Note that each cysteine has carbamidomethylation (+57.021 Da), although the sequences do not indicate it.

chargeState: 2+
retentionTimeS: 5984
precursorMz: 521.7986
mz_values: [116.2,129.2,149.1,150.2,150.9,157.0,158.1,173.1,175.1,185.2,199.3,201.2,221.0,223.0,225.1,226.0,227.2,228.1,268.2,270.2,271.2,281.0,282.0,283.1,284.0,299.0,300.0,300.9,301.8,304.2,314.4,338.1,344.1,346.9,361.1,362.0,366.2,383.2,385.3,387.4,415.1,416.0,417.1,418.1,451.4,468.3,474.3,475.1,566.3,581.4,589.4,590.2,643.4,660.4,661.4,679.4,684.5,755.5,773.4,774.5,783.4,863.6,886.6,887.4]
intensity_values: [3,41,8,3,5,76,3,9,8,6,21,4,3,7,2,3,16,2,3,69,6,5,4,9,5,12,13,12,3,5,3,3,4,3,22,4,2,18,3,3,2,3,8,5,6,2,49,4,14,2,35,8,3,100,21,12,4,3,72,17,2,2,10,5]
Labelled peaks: 175.1 [y1 +R] | 304.2 [y2 +E] | 361.1 [y3 +G] | 474.3 [y4 +L] | 589.4 [y5 +D] | 660.4 [y6 +A] | 773.4 [y7 +I] | 886.6 [y8 +L] | 157.0 [b1 +[Carbamyl]-L] | 270.2 [b2 +L] | 383.2 [b3 +I] | 344.1 [y3-NH3] | 643.4 [y6-NH3] | 129.2 [a1] | 362.0 [y3 isotope] | 475.1 [y4 isotope] | 590.2 [y5 isotope] | 661.4 [y6 isotope] | 774.5 [y7 isotope]
Match: [Carbamyl]-LLIADLGER (confidence 0.85)
Modified residues: carbamylation on the N-terminus
Molecular formula: C45H79N13O15
Theoretical neutral mass: 1041.5819 Da
Precursor mass error: +0.8 ppm
Share of listed intensity explained: 69%
Cleavages seen: 8 of 8
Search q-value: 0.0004
Protein match: Protein meaA (KEC54_01200, A0AAX3WFR7)
Position in protein: 518-526
Protein's organism: Methylorubrum extorquens
Residues the ladder does not order: none

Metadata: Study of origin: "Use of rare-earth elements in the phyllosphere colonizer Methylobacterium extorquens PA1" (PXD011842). Sample species: Methylorubrum extorquens PA1. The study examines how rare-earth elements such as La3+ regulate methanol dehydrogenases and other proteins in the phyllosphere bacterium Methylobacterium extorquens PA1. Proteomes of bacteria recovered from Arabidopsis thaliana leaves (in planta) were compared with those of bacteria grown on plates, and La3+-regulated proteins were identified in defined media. Proteins were subjected to digestion with trypsin. MS/MS on Orbitrap Fusion, fragmentation by HCD. The fragment scans are low resolution (about ±0.5 m/z).